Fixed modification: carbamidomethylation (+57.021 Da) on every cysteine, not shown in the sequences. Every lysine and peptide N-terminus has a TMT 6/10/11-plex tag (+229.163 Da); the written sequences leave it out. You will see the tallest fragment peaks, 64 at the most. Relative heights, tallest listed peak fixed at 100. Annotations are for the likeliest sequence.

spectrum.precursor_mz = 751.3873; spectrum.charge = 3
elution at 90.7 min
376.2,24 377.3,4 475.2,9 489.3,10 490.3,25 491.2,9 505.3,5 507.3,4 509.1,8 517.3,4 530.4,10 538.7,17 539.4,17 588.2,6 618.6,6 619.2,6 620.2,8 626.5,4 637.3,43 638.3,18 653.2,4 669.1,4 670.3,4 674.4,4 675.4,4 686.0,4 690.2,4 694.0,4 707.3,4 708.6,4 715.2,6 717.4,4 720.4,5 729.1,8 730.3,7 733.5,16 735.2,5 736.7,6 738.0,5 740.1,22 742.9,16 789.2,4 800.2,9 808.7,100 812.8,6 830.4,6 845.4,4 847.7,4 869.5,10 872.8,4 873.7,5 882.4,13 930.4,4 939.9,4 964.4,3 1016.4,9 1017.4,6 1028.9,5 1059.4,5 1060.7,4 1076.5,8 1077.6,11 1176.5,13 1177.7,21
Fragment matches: 376.2 y1; 490.3 y2; 637.3 y3; 1076.5 y7; 538.7 y7 2+; 800.2 y11 2+; 869.5 b5; 1016.4 b6; 1176.5 b7; 808.7 b11 2+; 882.4 b12 2+; 1059.4 y7-NH3; 742.9 b10-H2O 2+; 377.3 y1 isotope; 491.2 y2 isotope; 638.3 y3 isotope; 1017.4 b6 isotope
Best hit: IYFTDFCPDNLFNK (99%)
Mods: only the fixed ones; Theoretical neutral mass: 2251.1389 Da; Precursor error: +0.5 ppm; Protein match: Syntaxin-binding protein 3 (STXBP3, O00186); Position in protein: 108-121; Organism: Homo sapiens; Peptide ends: one end was not made by the enzyme; Order not fixed by the main ion series: I1-F3, T4-D5, P8-L11

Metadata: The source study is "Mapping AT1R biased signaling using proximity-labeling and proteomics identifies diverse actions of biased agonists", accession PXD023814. Organism(s): Homo sapiens. The study maps proteins near the angiotensin II type 1 receptor (AT1R) after stimulation with six ligands of different bias (full agonist, partial agonist, G protein-biased and beta-arrestin-biased agonists) at 90 s, 10 min and 60 min, using APEX peroxidase proximity labeling in receptor-overexpressing cells. Biotinylated proteins were enriched and quantified by multiplexed TMT proteomics, with four independent experiments per time point. The sample: material: cells (streptavidin-enriched proximity-labeled proteins); genotype: doxycycline-inducible AT1R-APEX overexpression; extract: biotin-streptavidin enrichment; method: TMT multiplexed labeling, Orbitrap. Digested with trypsin. MS2 fragmentation method: CID. Low-resolution MS/MS; allow 0.5 m/z on fragment masses.